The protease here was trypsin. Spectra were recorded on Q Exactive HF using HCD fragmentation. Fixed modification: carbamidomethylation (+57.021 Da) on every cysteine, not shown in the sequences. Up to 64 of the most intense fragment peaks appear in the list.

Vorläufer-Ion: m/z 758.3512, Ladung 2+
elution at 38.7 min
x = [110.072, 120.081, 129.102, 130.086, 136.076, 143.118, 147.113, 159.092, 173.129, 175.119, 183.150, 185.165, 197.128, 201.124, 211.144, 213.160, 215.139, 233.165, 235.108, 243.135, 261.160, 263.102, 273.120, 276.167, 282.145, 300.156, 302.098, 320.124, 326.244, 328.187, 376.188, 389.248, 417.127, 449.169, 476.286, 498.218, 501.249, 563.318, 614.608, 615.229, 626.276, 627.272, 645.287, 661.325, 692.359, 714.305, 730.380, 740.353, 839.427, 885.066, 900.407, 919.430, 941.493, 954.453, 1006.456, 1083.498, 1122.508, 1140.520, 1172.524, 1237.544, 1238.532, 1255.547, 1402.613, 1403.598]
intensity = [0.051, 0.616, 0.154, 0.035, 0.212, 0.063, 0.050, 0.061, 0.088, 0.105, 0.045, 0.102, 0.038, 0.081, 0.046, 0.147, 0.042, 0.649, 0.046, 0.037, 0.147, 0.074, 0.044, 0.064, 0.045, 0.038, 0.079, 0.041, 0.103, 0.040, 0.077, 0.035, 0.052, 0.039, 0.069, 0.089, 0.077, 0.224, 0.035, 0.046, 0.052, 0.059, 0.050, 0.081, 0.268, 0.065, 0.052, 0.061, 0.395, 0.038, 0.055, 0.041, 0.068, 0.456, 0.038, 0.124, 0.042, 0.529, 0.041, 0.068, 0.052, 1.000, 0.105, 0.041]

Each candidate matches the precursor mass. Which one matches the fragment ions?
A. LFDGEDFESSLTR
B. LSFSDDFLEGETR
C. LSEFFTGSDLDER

LFDGEDFESSLTR, candidate A.

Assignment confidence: 0.99
Matched peaks:
Imm-F	120.081
internal SL-CO	173.129
y(1)	175.119
internal LT-H2O	197.128
internal SL	201.124
internal LT	215.139
a(2)	233.165
internal FD-CO	235.108
b(2)	261.160
internal FD	263.102
y(2)	276.167
internal DGE	302.098
internal FDG	320.124
b(3)	376.188
y(3)	389.248
internal DGED	417.127
internal FDGE	449.169
y(4)	476.286
y(5)	563.318
y(6)	692.359
y(7)	839.427
y(8)	954.453
y(9)	1083.498
y(10)-H2O	1122.508
y(10)	1140.520
y(11)-H2O	1237.544
y(11)	1255.547
y(12)	1402.613